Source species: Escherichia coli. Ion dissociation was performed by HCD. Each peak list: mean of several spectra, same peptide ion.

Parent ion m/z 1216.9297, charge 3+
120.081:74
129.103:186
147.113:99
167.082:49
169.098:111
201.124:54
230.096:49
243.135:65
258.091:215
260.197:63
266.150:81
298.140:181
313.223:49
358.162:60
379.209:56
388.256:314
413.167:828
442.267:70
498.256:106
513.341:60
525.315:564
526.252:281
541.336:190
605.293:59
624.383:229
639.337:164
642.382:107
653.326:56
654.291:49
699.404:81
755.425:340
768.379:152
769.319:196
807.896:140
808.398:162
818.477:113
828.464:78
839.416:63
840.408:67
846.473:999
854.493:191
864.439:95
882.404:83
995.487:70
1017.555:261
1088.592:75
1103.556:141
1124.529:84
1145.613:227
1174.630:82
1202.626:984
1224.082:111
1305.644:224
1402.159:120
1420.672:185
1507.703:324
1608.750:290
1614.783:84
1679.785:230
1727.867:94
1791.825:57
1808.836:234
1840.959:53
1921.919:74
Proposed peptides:
1. KLAEVTGFPC[Carbamidomethyl]VPAEDLIEATSDC[Carbamidomethyl]GAYVMVHGALK	99%
PTMs: carbamidomethylation on C10 and carbamidomethylation on C23
Calculated monoisotopic mass: 3647.7674 Da
Explained intensity: 90%
Bonds covered: 26 of 33
Protein: Aspartate ammonia-lyase (aspA, P0AC38)
Protein positions: 252-285
Species: Escherichia coli
Stretches of unproven order: K1-A3, P9-C10, P12-D15, G31-A32
Peak labels:
120.081:74 immonium F
129.103:186 y1-H2O
147.113:99 y1
167.082:49 n/a
169.098:111 internal PA
201.124:54 internal VT
230.096:49 internal PC[Carbamidomethyl]-CO
243.135:65 internal IE
258.091:215 internal PC[Carbamidomethyl]
260.197:63 y2
266.150:81 n/a
298.140:181 internal PAE
313.223:49 b3
358.162:60 internal EDL
379.209:56 internal HGAL
388.256:314 y4
413.167:828 internal PAED
442.267:70 b4
498.256:106 n/a
513.341:60 a5
525.315:564 y5
526.252:281 internal PAEDL
541.336:190 b5
605.293:59 n/a
624.383:229 y6
639.337:164 internal PAEDLI
642.382:107 b6
653.326:56 y12^2
654.291:49 internal PC[Carbamidomethyl]VPAE
699.404:81 b7
755.425:340 y7
768.379:152 n/a
769.319:196 n/a
807.896:140 b15^2
808.398:162 b15^2 13C
818.477:113 a8
828.464:78 b8-H2O
839.416:63 n/a
840.408:67 n/a
846.473:999 b8
854.493:191 y8
864.439:95 b16^2
882.404:83 n/a
995.487:70 n/a
1017.555:261 y9
1088.592:75 y10
1103.556:141 b10
1124.529:84 n/a
1145.613:227 y11
1174.630:82 a11
1202.626:984 b11
1224.082:111 y23^2
1305.644:224 y12
1402.159:120 y26^2
1420.672:185 y13
1507.703:324 y14
1608.750:290 y15
1614.783:84 b15
1679.785:230 y16
1727.867:94 b16
1791.825:57 n/a
1808.836:234 y17
1840.959:53 b17
1921.919:74 y18